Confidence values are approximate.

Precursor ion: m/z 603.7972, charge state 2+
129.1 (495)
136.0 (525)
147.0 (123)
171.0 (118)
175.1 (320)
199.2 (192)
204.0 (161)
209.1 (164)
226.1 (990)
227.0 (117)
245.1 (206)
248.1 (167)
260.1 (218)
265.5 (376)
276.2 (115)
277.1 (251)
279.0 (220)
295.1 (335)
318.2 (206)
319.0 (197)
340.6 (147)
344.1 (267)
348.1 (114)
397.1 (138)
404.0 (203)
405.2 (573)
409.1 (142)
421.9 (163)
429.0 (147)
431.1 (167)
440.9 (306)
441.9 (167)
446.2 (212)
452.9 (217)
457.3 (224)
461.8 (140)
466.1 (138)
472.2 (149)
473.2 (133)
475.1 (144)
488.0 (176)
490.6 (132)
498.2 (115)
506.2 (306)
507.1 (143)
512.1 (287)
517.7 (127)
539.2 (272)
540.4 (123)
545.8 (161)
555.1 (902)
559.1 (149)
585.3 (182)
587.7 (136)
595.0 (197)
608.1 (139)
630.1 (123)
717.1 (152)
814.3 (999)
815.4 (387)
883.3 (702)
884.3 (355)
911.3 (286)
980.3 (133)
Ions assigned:
mz,ion
175.1,y1
814.3,y8
226.1,b2
883.3,y9-H3PO4
209.1,b2-NH3
295.1,b3-H3PO4
472.2,y4 or b4-H2O
559.1,b5-H2O or y5
630.1,b6-H2O or y6
717.1,b7-H2O or y7
555.1,precursor-H3PO4^2
595.0,precursor-H2O^2
815.4,y8 iso1
884.3,y9-H3PO4 iso1
Match: KPS(ph)PSASPTVR (high)
Modifications: phosphorylation on S3
Chemical formula: C48H84N15O19P
Precursor error: -0.6 ppm
Matched intensity: 37%
Cleavages seen: 3 of 10
Taxon: Mus musculus
Stretches of unproven order: K1-P2, P4-V10

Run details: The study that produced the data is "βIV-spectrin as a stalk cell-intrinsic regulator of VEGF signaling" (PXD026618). organism=Mus musculus. Sample conditions: material: endothelial cells; extract: phosphopeptide enrichment, TiO2. Note that the instrument was Orbitrap Fusion Lumos. Low-resolution MS/MS; allow 0.5 m/z on fragment masses.